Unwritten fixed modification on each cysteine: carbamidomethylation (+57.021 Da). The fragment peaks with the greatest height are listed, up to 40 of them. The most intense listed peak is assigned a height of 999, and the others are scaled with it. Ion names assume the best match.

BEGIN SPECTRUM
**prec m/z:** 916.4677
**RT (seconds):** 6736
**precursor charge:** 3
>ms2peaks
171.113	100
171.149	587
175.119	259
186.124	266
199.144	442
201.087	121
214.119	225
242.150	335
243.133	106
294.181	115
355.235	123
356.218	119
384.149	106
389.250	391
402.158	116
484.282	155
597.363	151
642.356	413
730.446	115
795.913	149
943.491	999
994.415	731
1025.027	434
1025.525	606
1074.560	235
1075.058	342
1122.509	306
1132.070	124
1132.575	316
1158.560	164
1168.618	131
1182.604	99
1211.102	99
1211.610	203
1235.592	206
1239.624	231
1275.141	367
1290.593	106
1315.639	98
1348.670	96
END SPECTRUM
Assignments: y1 +R at 175.119, y3 +LT at 389.250, y6 +ILD at 730.446, y17++ at 943.491, y18++ +Y at 1025.027, y19++ +V at 1074.560, y20++ +D at 1132.070, y21++ +T at 1182.604, y22++ +G at 1211.102, y23++ +G at 1239.624, y24++ +A at 1275.141, b2 +VV at 199.144, b12 at 1158.560, y3-H2O++ at 186.124, a2 at 171.149, internal-VA at 171.113, y18++ isotope at 1025.525, y19++ isotope at 1075.058, y20++ isotope at 1132.575, y22++ isotope at 1211.610
First choice: VVAGGTDVYPAQGTAPFDRDILDLTR
Estimated confidence: 0.90
Lower-ranked matches: none found
Formula: C121H191N33O40
Theoretical neutral mass: 2746.3926 Da
Matched intensity: 62%
Backbone bonds with an ion: 12 of 25
Protein: Xanthine dehydrogenase family protein, medium subunit (SPO0831, Q5LV71)
Organism: Ruegeria pomeroyi
Neutral mass: 2746.381 Da
Residues the ladder does not order: P10-Q12, G13-D20, I21-D23, L24-T25

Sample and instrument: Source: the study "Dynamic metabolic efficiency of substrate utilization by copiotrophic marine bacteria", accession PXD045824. The study's record names Alteromonas macleodii and Ruegeria pomeroyi DSS-3. Conditions of this sample: strain: DSS-3; material: cells; medium: glucose + acetate. enzyme=trypsin. These spectra were measured on Orbitrap Fusion.